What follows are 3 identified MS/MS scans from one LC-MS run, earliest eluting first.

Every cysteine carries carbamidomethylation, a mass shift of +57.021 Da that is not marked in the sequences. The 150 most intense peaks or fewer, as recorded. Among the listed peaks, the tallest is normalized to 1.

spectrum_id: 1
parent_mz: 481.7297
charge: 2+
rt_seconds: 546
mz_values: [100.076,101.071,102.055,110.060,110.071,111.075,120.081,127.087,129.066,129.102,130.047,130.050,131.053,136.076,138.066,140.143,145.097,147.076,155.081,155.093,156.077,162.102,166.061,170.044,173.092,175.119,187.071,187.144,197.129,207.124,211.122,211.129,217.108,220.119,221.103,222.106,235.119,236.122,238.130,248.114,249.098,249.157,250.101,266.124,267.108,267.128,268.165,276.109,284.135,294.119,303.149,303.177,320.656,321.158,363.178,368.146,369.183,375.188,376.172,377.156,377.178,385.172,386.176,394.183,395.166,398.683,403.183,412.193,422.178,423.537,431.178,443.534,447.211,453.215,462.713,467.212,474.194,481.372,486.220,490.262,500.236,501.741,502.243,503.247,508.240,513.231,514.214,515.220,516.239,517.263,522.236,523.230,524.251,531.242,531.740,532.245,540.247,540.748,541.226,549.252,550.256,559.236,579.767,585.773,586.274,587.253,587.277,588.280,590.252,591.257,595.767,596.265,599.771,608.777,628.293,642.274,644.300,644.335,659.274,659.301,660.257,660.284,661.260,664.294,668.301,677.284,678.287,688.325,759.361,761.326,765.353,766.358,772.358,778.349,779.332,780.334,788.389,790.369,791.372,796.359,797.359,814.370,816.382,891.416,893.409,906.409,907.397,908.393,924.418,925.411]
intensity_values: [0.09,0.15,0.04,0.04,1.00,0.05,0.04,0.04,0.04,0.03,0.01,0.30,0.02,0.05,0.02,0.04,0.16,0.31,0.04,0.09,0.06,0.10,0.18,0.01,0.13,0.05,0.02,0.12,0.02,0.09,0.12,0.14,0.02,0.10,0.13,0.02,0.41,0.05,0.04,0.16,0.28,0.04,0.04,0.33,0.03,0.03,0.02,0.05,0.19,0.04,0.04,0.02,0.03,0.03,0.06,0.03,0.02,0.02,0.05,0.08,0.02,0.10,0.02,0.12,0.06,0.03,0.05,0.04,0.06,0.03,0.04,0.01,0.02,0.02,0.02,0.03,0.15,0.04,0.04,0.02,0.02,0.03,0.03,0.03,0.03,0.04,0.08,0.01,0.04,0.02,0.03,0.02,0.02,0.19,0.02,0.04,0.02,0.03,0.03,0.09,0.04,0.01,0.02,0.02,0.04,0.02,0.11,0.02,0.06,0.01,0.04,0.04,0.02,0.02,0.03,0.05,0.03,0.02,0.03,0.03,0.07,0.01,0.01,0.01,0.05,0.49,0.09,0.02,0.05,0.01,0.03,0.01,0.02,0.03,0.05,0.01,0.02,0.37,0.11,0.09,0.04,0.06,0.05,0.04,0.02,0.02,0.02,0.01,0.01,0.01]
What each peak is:
* 147.08 = y1+
* 590.25 = y5+
* 677.28 = y6+
* 790.37 = y7+
* 891.42 = y8+
* 173.09 = b2+
* 644.34 = b6+
* 759.36 = b7+
* 816.38 = b8+
* 129.07 = y1-H2O+
* 130.05 = y1-NH3+
* 187.07 = y2-NH3+
* 659.27 = y6-H2O+
* 660.26 = y6-NH3+
* 772.36 = y7-H2O+
* 155.08 = b2-H2O+
* 268.17 = b3-H2O+
* 145.10 = a2+
* 788.39 = a8+
* 474.19 = internal-SRDD
* 101.07 = immonium Q
* 131.05 = y1-NH3+ 13C
* 591.26 = y5+ 13C
* 661.26 = y6-NH3+ 13C
* 678.29 = y6+ 13C
* 791.37 = y7+ 13C
Peptide candidates:
1. ATISRDDGQ | 99%

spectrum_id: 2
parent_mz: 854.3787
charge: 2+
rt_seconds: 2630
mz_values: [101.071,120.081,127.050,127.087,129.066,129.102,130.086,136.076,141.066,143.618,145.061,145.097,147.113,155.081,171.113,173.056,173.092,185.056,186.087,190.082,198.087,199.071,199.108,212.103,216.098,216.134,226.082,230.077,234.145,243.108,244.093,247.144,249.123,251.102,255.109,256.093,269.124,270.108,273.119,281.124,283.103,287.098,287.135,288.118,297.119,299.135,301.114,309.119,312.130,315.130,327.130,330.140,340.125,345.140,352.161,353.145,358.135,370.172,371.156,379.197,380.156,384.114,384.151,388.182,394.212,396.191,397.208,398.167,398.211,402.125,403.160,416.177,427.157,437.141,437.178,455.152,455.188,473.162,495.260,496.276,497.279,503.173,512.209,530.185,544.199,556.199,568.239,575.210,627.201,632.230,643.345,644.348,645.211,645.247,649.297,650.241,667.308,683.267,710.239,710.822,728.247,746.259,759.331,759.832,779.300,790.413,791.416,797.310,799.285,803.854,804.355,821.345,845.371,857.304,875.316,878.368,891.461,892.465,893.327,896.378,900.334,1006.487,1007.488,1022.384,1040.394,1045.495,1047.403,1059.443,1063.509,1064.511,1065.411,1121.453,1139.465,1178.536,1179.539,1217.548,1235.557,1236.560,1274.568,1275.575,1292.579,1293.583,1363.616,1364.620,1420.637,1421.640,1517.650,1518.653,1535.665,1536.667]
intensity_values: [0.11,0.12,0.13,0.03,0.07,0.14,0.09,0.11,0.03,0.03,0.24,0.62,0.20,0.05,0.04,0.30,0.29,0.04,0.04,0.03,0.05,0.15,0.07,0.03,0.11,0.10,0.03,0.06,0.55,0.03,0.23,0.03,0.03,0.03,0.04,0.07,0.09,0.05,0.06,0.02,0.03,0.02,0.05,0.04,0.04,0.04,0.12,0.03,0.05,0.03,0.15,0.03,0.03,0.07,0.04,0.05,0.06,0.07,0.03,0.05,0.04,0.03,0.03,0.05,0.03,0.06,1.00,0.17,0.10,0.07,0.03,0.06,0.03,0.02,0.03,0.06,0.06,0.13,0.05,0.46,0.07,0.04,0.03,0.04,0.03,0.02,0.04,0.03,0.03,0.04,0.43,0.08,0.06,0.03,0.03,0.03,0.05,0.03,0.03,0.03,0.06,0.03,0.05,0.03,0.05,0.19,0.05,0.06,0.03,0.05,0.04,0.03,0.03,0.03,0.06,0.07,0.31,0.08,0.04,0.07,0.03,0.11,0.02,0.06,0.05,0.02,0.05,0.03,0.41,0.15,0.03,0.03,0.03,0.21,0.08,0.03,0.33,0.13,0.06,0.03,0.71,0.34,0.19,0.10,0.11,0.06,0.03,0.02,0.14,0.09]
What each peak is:
* 147.11 = y1+
* 234.15 = y2+
* 397.21 = y3+
* 496.28 = y4+
* 643.35 = y5+
* 790.41 = y6+
* 891.46 = y7+
* 1006.49 = y8+
* 1063.51 = y9+
* 1178.54 = y10+
* 1235.56 = y11+
* 1292.58 = y12+
* 1363.62 = y13+
* 1420.64 = y14+
* 710.82 = y14++
* 1535.67 = y15+
* 803.85 = y16++
* 173.09 = b2+
* 288.12 = b3+
* 345.14 = b4+
* 416.18 = b5+
* 645.25 = b8+
* 1065.41 = b12+
* 129.10 = y1-H2O+
* 130.09 = y1-NH3+
* 216.13 = y2-H2O+
* 379.20 = y3-H2O+
* 1045.50 = y9-H2O+
* 1217.55 = y11-H2O+
* 1274.57 = y12-H2O+
* 1517.65 = y15-H2O+
* 759.33 = y15-H2O++
* 155.08 = b2-H2O+
* 270.11 = b3-H2O+
* 327.13 = b4-H2O+
* 398.17 = b5-H2O+
* 455.19 = b6-H2O+
* 512.21 = b7-H2O+
* 799.29 = b10-H2O+
* 900.33 = b11-H2O+
* 1047.40 = b12-H2O+
* 145.10 = a2+
* 388.18 = a5+
* 845.37 = parent-H2O++
* 101.07 = internal-GA-CO
* 129.07 = internal-GA
* 145.06 = internal-N[Deamidated]G-CO
* 173.06 = internal-N[Deamidated]G
* 186.09 = internal-GAG
* 230.08 = internal-GGD
* 243.11 = internal-GAGG
* 244.09 = internal-AN[Deamidated]G
* 247.14 = internal-FV
* 249.12 = internal-TF
* 251.10 = internal-YS
* 287.10 = internal-GGDG
* 301.11 = internal-N[Deamidated]GAG
* 315.13 = internal-AN[Deamidated]GA
* 394.21 = internal-FFV
* 396.19 = internal-TFF
* 495.26 = internal-TFFV
* 120.08 = immonium F
* 136.08 = immonium Y
* 398.21 = y3+ 13C
* 497.28 = y4+ 13C
* 644.35 = y5+ 13C
* 759.83 = y15-H2O++ 13C
* 791.42 = y6+ 13C
* 804.36 = y16++ 13C
* 892.47 = y7+ 13C
* 1007.49 = y8+ 13C
* 1064.51 = y9+ 13C
* 1179.54 = y10+ 13C
* 1236.56 = y11+ 13C
* 1275.58 = y12-H2O+ 13C
* 1293.58 = y12+ 13C
* 1364.62 = y13+ 13C
* 1421.64 = y14+ 13C
* 1518.65 = y15-H2O+ 13C
* 1536.67 = y15+ 13C
Peptide candidates:
1. TAN[Deamidated]GAGGDGDTFFVYSK | 98%

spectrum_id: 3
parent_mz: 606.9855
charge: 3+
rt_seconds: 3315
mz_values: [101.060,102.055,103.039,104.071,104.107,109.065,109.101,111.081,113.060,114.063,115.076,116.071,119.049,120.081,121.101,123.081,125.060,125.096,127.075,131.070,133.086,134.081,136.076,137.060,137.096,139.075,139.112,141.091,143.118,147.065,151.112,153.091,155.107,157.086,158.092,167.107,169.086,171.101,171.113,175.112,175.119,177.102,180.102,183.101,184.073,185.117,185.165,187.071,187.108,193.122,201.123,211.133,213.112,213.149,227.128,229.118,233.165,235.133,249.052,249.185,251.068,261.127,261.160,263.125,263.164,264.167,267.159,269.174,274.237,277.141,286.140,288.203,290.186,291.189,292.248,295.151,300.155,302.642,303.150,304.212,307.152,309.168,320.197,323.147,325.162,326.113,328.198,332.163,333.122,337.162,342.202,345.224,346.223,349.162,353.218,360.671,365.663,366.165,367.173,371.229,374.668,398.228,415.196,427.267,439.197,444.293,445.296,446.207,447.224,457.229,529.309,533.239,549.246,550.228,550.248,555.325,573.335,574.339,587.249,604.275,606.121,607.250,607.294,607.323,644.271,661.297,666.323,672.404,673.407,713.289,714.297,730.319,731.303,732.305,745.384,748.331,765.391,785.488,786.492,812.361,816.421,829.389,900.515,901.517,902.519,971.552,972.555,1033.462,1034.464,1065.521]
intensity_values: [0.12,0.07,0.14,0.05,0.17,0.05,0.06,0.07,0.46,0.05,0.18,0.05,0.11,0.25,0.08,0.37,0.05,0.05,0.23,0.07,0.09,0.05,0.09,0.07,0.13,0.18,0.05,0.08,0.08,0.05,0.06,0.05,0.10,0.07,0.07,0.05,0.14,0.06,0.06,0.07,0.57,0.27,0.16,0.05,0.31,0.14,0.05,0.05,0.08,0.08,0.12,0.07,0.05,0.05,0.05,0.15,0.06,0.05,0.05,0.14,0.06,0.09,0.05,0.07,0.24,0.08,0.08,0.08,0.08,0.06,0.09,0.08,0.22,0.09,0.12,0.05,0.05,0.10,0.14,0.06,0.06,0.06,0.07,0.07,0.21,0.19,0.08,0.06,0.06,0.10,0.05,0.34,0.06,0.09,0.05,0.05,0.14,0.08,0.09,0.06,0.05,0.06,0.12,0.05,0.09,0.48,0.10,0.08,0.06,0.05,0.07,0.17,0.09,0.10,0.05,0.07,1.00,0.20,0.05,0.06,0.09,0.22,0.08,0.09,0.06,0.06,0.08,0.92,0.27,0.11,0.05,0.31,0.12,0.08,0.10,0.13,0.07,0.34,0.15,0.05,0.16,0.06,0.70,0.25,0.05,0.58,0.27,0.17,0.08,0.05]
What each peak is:
* 175.12 = y1+
* 288.20 = y2+
* 345.22 = y3+
* 444.29 = y4+
* 573.34 = y5+
* 672.40 = y6+
* 785.49 = y7+
* 900.52 = y8+
* 971.55 = y9+
* 261.13 = b2+
* 332.16 = b3+
* 446.21 = b4+
* 533.24 = b5+
* 604.28 = b6+
* 661.30 = b7+
* 748.33 = b8+
* 1033.46 = b11+
* 158.09 = y1-NH3+
* 328.20 = y3-NH3+
* 427.27 = y4-NH3+
* 555.33 = y5-H2O+
* 587.25 = b6-NH3+
* 644.27 = b7-NH3+
* 730.32 = b8-H2O+
* 731.30 = b8-NH3+
* 829.39 = b9-H2O+
* 143.12 = internal-VA-CO
* 171.11 = internal-VA
* 187.07 = internal-AD
* 187.11 = internal-SV
* 201.12 = internal-DL-CO
* 229.12 = internal-DL
* 286.14 = internal-VAD
* 300.16 = internal-ADL
* 333.12 = internal-M[Oxidation]AN
* 342.20 = internal-LVE
* 457.23 = internal-DLVE
* 102.06 = immonium E
* 445.30 = y4+ 13C
* 574.34 = y5+ 13C
* 673.41 = y6+ 13C
* 732.31 = b8-NH3+ 13C
* 786.49 = y7+ 13C
* 901.52 = y8+ 13C
* 902.52 = y8+ 13C2
* 972.56 = y9+ 13C
* 1034.46 = b11+ 13C
Peptide candidates:
1. LM[Oxidation]ANSAGSVADLVEVGIR isolated at M+1 | 99%

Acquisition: Extraction in GuHCl/TCEP/CAA/Tris buffer at 80 °C, LysC and trypsin digestion, C18 stage-tip cleanup; nanoLC-MS/MS on Orbitrap (Q Exactive HF/HF-X), data-dependent top-10 HCD, positive mode. Experimental condition: material: paint reconstruction (mock-up). Digestion was done with trypsin. Ions fragmented via HCD.